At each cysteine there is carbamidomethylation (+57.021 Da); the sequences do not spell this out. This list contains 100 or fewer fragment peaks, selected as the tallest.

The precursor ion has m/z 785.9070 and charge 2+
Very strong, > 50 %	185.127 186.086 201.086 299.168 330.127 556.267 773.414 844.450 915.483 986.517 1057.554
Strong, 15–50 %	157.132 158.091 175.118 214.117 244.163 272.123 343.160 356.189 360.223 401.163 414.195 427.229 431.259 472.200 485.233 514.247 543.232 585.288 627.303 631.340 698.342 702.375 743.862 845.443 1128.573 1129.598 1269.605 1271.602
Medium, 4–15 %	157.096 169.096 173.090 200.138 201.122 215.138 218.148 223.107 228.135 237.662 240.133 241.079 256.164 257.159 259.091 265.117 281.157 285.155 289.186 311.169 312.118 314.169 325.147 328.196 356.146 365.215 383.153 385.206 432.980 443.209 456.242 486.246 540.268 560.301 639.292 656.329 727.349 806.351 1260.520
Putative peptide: LAEEAAAAAAAAEAAAAK (0.99)
Precursor mass error: -0.3 ppm; Residues whose order the peaks leave open: L1-A2, A17-K18
Peak assignments: 157.13 = a(2); 185.13 = b(2); 200.14 = y(2)-H2O; 201.12 = y(2)-NH3; 214.12 = int. AAA; 218.15 = y(2); 272.12 = int. EAA; 285.16 = int. AAAA; 289.19 = y(3); 312.12 = int. AEE-H2O; 314.17 = b(3); 330.13 = int. AEE; 343.16 = int. EAAA; 360.22 = y(4); 401.16 = int. AEEA; 431.26 = y(5); 443.21 = b(4); 514.25 = b(5); 560.30 = y(6); 585.29 = b(6); 631.34 = y(7); 656.33 = b(7); 702.38 = y(8); 727.35 = b(8); 773.41 = y(9); 844.45 = y(10); 915.48 = y(11); 986.52 = y(12); 1057.55 = y(13); 1128.57 = y(14)

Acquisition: Protein digestion was performed with trypsin. Source instrument: Q Exactive.